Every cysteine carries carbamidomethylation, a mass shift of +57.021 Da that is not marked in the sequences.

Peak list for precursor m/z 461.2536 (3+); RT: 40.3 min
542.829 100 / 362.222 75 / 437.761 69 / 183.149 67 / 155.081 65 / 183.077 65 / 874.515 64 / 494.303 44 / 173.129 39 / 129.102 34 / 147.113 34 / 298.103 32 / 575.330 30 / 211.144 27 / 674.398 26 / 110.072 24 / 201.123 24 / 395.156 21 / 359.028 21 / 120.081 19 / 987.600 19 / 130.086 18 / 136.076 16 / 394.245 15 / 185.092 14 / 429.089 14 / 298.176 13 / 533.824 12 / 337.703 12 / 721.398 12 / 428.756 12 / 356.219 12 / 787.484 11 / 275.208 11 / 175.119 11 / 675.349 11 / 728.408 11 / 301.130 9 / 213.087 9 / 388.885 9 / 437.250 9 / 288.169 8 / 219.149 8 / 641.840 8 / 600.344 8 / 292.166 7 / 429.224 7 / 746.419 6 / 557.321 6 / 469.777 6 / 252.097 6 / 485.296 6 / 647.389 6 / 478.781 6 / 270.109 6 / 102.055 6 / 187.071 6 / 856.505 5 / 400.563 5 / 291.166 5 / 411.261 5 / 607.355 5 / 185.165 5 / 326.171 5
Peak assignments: 147.113 (y1), 275.208 (y2), 575.330 (y4), 288.169 (y4^2), 674.398 (y5), 337.703 (y5^2), 787.484 (y6), 394.245 (y6^2), 874.515 (y7), 437.761 (y7^2), 987.600 (y8), 494.303 (y8^2), 542.829 (y9^2), 362.222 (y9^3), 600.344 (y10^2), 400.563 (y10^3), 183.077 (b2), 298.103 (b3), 395.156 (b4), 129.102 (y1-H2O), 130.086 (y1-NH3), 557.321 (y4-H2O), 856.505 (y7-H2O), 428.756 (y7-H2O^2), 485.296 (y8-H2O^2), 533.824 (y9-H2O^2), 155.081 (a2), 270.109 (a3), 173.129 (LS-CO internal), 183.149 (PL-CO internal), 185.092 (DP-CO internal), 187.071 (AD internal), 201.123 (LS internal), 211.144 (PL internal), 213.087 (DP internal), 292.166 (YK internal), 298.176 (PLS internal), 301.130 (HY internal), 326.171 (DPL internal), 411.261 (PLSL internal), 429.224 (HYK internal), 437.250 (SLVH internal), 647.389 (PLSLVH internal), 110.072 (imm. H), 136.076 (imm. Y)
ID: [Gln->pyro-Glu]-QADPLSLVHYKK 99%
Calculated monoisotopic mass: 1380.7402 Da
Precursor error: -0.9 ppm
Intensity explained: 86%
Bonds covered: 9 of 11
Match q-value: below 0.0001
From protein: Large ribosomal subunit protein uL4 (rplD, Q0K620)
Organism: Cupriavidus necator

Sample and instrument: The sample was obtained from Cupriavidus necator H16. Sample details: strain: H16 (DSM 428); genome: GCA_000009285.2; material: whole cells; setting: chemostat steady state; medium: minimal medium, ammonium limitation (fructose carbon source); dilution rate: 0.20 per hour. Digestion of the proteins employed trypsin. Fragment spectra were generated by HCD and measured on Q Exactive HF.